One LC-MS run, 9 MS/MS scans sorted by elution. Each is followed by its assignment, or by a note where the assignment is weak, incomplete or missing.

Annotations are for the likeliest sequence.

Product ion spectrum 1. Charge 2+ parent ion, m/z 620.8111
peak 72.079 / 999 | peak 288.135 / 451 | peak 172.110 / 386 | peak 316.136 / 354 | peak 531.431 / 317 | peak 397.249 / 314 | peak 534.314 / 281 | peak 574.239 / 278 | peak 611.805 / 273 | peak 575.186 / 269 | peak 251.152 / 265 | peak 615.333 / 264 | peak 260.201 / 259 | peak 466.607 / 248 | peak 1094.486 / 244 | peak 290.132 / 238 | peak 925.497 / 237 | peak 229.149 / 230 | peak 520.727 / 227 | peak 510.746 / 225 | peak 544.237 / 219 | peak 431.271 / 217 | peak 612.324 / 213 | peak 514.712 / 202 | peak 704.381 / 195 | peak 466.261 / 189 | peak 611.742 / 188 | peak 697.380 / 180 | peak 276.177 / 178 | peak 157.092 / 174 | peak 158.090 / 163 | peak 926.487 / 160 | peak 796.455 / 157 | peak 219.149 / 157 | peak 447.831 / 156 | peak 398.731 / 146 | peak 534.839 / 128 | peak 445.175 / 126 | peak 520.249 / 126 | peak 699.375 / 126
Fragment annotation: [(72.079, "Imm-V"), (251.152, "int(HL)"), (260.201, "y(2)+"), (288.135, "a(3)+"), (316.136, "b(3)+"), (397.249, "y(3)+"), (398.731, "y(6)++"), (445.175, "b(4)+"), (534.314, "y(4)+"), (544.237, "b(5)+"), (611.805, "p-H2O++"), (697.380, "y(5)+"), (796.455, "y(6)+"), (925.497, "y(7)+")]
Best candidate: (+27.99)-MGVEVYHHLK - 0.90
Formula: C56H85N15O15S | Backbone bonds with an ion: 6 of 9 | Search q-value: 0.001 | Precursor neutral mass: 1239.608 Da

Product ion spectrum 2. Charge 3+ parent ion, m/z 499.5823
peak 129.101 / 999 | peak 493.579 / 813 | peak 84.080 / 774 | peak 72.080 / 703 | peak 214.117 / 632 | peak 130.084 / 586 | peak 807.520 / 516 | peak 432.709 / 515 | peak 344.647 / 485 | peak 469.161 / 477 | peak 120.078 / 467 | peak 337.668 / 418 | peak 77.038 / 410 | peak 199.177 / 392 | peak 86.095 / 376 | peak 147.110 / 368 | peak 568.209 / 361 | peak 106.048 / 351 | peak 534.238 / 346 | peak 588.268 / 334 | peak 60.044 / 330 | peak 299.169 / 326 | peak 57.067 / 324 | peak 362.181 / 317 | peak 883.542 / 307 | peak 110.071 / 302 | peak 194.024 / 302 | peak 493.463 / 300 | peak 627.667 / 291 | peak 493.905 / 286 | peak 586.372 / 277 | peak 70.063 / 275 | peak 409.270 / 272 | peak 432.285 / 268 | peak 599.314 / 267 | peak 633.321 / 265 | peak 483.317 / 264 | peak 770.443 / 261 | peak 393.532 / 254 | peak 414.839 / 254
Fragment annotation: [(60.044, "Imm-S"), (72.080, "Imm-V"), (84.080, "Imm-K-NH3"), (110.071, "Imm-H"), (120.078, "Imm-F"), (129.101, "y(1)-H2O+"), (130.084, "y(1)-NH3+"), (432.285, "y(4)+"), (493.579, "p-H2O+++"), (493.905, "p-NH3+++"), (568.209, "b(4)+"), (633.321, "y(11)-NH3++")]
Best candidate: (+27.99)-WSHEFVNHSVVK - 0.35
Precursor neutral mass: 1495.725 Da

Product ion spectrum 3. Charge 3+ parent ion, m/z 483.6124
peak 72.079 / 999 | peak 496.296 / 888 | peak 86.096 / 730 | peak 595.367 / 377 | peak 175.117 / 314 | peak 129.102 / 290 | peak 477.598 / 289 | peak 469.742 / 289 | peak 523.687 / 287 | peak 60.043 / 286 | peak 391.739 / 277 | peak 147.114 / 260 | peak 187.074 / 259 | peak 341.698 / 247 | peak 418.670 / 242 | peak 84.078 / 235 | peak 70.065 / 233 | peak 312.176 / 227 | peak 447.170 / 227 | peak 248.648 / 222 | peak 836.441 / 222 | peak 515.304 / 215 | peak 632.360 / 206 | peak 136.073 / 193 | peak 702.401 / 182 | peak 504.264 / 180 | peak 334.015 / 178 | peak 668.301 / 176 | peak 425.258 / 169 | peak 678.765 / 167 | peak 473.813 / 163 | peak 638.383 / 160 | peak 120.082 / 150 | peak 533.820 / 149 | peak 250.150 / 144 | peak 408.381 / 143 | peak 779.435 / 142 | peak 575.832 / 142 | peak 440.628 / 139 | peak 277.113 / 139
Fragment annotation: [(60.043, "Imm-S"), (70.065, "Imm-P"), (72.079, "Imm-V"), (86.096, "Imm-L/I"), (175.117, "y(1)+"), (248.648, "y(4)++"), (312.176, "y(2)+"), (341.698, "y(6)++"), (425.258, "y(3)+"), (477.598, "p-H2O+++"), (496.296, "y(4)+"), (504.264, "b(10)-NH3++"), (595.367, "y(5)+"), (836.441, "b(8)-H2O+")]
Best candidate: (+27.99)-ELLKPSASVALHR - 0.40; ELLKPS(+27.99)ASVALHR - 0.25; ELLKPSAS(+27.99)VALHR - 0.10
Same sequence; the site is what is uncertain.
Precursor neutral mass: 1447.815 Da

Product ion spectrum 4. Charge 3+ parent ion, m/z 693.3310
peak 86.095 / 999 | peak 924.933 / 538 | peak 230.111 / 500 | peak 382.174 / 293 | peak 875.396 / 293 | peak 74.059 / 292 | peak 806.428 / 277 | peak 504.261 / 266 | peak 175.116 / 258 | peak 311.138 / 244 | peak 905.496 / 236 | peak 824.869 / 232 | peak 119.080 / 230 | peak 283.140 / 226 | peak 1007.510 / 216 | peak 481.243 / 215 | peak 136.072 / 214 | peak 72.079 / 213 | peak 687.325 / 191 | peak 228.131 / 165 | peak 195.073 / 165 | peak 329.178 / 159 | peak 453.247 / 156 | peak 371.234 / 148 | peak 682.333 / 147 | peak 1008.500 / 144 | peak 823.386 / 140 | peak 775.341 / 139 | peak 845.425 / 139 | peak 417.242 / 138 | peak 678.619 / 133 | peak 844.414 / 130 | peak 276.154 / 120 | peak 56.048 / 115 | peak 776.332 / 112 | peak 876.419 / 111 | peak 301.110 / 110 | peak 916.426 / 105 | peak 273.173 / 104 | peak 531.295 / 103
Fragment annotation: no assignments
Best candidate: unknown
Precursor neutral mass: 2076.971 Da

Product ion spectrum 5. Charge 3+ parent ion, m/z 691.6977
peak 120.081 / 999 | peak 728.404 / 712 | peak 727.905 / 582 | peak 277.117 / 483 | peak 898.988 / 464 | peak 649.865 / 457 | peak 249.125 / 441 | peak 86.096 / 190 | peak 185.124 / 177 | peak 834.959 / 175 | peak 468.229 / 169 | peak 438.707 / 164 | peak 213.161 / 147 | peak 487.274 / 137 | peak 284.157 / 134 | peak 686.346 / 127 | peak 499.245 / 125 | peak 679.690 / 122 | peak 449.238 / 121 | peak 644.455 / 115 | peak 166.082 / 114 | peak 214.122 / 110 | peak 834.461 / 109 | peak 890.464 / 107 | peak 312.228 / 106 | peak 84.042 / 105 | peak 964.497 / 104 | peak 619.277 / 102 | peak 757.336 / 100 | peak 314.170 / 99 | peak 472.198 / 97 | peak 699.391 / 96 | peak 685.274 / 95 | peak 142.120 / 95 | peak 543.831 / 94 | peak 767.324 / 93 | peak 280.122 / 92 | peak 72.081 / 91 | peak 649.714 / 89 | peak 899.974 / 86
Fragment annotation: [(72.081, "Imm-V"), (86.096, "Imm-L/I"), (120.081, "Imm-F"), (213.161, "int(VL)"), (249.125, "a(2)+"), (277.117, "b(2)+"), (487.274, "y(8)++"), (543.831, "y(9)++"), (619.277, "b(5)+"), (649.865, "y(11)++"), (699.391, "y(12)++"), (727.905, "y(13)++"), (728.404, "y(13)++ iso1"), (834.461, "y(15)++"), (834.959, "y(15)++ iso1"), (890.464, "y(16)-NH3++"), (898.988, "y(16)++")]
Best candidate: FEENVGVPDLKEDQ(+0.98)VLIK - 0.75
Precursor neutral mass: 2072.071 Da

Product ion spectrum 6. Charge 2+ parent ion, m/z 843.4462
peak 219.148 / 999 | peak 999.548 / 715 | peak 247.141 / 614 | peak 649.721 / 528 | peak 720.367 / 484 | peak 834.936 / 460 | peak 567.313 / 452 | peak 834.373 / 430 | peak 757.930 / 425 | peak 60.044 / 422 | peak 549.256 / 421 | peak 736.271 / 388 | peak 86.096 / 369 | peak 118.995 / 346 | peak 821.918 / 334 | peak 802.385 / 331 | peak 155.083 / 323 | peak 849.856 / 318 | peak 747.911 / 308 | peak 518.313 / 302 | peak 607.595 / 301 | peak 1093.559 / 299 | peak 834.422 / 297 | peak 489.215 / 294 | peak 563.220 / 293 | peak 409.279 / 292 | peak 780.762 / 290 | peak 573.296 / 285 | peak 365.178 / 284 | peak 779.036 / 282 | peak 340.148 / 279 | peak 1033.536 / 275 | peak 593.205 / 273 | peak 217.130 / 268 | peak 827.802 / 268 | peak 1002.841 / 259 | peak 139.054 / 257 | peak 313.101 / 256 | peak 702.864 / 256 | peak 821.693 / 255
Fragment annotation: no assignments
Best candidate: not identified
Precursor neutral mass: 1684.878 Da

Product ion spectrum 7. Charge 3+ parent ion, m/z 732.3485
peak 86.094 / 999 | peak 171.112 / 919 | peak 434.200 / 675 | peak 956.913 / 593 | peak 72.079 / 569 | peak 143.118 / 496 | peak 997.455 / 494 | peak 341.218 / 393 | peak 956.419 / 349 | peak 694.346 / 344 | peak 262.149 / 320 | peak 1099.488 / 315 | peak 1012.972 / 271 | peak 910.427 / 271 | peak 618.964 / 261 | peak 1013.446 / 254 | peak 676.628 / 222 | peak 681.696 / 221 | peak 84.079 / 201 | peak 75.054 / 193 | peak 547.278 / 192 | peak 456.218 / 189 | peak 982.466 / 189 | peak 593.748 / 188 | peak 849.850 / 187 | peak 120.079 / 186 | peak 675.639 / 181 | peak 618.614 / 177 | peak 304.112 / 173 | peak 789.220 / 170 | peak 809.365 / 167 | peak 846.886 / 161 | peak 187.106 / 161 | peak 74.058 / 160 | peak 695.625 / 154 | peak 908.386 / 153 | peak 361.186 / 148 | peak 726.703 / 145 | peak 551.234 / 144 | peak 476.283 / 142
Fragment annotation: [(72.079, "Imm-V"), (86.094, "Imm-L/I"), (120.079, "Imm-F"), (143.118, "a(2)+"), (171.112, "b(2)+"), (187.106, "int(VS)"), (262.149, "y(2)+"), (304.112, "int(STD)"), (341.218, "b(4)+"), (434.200, "y(4)+"), (547.278, "y(5)+"), (675.639, "y(18)+++"), (694.346, "y(6)+"), (809.365, "y(7)+"), (910.427, "y(8)+"), (956.419, "y(17)++"), (956.913, "y(17)++ iso1"), (997.455, "y(9)+"), (1012.972, "y(18)++"), (1099.488, "b(10)+")]
Best candidate: GILGYTEEDVVSTDFIGDSR with a sodium ion in place of a proton (+21.982 Da); the site is not settled - 0.90
From protein: glyceraldehyde-3-phosphate dehydrogenase (phosphorylating) (g3pdh, A0A1S6PVK8) | Precursor neutral mass: 2194.024 Da

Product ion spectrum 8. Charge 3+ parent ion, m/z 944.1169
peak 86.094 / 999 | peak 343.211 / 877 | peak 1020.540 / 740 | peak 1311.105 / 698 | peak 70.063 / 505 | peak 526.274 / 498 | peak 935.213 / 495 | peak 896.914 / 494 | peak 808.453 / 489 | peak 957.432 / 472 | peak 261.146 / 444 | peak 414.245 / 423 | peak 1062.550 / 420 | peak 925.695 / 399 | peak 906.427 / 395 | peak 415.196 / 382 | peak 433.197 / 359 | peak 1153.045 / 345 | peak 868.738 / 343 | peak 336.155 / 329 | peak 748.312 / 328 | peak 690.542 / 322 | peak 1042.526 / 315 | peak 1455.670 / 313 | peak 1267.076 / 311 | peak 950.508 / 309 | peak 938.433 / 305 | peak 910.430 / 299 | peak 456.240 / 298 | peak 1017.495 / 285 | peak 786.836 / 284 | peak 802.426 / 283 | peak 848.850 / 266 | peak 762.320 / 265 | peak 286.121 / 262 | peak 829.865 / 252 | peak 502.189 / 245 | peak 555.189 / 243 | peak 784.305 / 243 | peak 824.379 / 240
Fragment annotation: no assignments
Best candidate: none found
Precursor neutral mass: 2829.329 Da

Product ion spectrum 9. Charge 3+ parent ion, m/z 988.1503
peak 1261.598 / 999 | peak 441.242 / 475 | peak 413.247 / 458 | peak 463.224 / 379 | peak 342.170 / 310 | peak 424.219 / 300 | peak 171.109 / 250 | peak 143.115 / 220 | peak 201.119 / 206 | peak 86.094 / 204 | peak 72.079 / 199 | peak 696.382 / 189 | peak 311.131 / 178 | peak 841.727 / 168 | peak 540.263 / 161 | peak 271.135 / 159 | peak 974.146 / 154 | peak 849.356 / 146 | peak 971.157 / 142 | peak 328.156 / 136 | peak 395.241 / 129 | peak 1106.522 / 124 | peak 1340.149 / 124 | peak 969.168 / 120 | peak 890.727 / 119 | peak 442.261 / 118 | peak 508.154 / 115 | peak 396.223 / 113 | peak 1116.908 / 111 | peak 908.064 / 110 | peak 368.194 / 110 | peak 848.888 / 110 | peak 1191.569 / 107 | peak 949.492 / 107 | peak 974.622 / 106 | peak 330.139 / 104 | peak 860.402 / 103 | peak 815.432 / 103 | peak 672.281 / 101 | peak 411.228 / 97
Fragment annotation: no assignments
Best candidate: none found
Precursor neutral mass: 2961.429 Da

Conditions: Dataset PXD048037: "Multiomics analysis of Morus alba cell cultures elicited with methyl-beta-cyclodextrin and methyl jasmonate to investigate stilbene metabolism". Sample: Morus alba. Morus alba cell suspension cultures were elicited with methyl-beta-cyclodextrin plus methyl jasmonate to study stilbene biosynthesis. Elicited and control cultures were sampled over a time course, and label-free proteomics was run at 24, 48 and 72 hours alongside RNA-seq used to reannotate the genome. Peptides were generated by digestion with trypsin. Instrument = 6550 iFunnel Q-TOF LC/MS; fragmentation = CID.